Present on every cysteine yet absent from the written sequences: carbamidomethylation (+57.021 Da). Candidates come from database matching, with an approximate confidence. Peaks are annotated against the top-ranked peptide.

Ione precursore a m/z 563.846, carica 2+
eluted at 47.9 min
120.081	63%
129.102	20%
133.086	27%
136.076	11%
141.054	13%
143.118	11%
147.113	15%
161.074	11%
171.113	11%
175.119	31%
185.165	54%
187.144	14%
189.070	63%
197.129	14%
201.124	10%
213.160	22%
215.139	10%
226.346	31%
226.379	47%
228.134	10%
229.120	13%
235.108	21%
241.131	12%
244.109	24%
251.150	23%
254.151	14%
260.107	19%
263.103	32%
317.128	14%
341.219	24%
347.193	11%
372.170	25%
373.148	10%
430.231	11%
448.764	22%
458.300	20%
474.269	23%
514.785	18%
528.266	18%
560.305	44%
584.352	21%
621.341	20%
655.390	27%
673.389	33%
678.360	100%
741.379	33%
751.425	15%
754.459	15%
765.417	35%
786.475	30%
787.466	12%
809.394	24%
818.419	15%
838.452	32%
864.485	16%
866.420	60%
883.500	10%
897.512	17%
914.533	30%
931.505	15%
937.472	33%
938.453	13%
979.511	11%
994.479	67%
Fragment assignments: 147.113 (y1), 347.193 (y3), 560.305 (y6), 673.389 (y7), 786.475 (y8), 914.533 (y9), 213.160 (b2), 341.219 (b3), 129.102 (y1-H2O), 897.512 (y9-NH3), 448.764 (y9-H2O(2+)), 185.165 (a2), 228.134 (internal LGG)
Top candidate: LVQLLGGVAEK, very strong
Mods: none; Chemical formula: C51H91N13O15; Intensity explained: 21%; Backbone bonds with an ion: 6 of 10; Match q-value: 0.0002; Protein: Phosphatidylinositol 4-phosphate 3-kinase C2 domain-containing subunit alpha (PIK3C2A, O00443); Protein positions: 1052-1062; Protein's organism: Homo sapiens; Neutral mass: 1125.677 Da; Order not fixed by the main ion series: L1-V2, G6-V8, A9-E10
Probably co-isolated: MGAGMGFGLER/2 at m/z 563.26, with 175.119 (y1), 189.070 (b2), 260.107 (b3), 317.128 (b4), 474.269 (y4), 621.341 (y5), 678.360 (y6), 809.394 (y7), 866.420 (y8), 994.479 (y10)

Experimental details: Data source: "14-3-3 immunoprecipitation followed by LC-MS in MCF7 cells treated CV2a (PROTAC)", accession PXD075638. Material from Homo sapiens was analysed. The study tests whether a molecular glue-based PROTAC (CV2a), linking a 14-3-3/ERα stabilizer to a VHL ligand, stabilizes the 14-3-3/ERα complex in cells. MCF7 cells were treated with vehicle (DMSO) or 10 µM CV2a for 6 or 24 h, and endogenous 14-3-3 was immunoprecipitated and its interactors were profiled by label-free LC-MS/MS. Conditions of this sample: strain: MCF7; material: cells; extract: pan-14-3-3 immunoprecipitation. The digest was prepared with trypsin. Mass spectrometer: Orbitrap Exploris 480. Fragmentation method: HCD.